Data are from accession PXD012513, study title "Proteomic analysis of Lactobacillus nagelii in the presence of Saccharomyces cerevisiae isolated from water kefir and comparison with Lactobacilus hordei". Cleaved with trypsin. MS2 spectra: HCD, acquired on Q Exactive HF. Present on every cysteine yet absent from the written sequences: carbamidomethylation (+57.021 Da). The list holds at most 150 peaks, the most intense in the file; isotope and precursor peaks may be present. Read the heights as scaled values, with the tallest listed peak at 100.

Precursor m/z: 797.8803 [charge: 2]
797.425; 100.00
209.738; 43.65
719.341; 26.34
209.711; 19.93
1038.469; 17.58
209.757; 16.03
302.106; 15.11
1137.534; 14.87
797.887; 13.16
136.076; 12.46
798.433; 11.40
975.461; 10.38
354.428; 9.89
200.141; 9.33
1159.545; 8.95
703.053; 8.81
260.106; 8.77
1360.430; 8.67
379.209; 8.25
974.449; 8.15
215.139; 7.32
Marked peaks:
ion	m/z
y3	379.209
y7	719.341
y10	1038.469
y11	1137.534
Leading candidate: EGISAVAM[+15.9949]TGPDAGFR (probable, 90%)
Mods: oxidation on M8; Mass error: +0.2 ppm; Explained intensity: 18%; Backbone bonds with an ion: 4 of 15; From protein: Aspartokinase (BSQ49_07525, A0A3S6QPS7); Protein's organism: Liquorilactobacillus hordei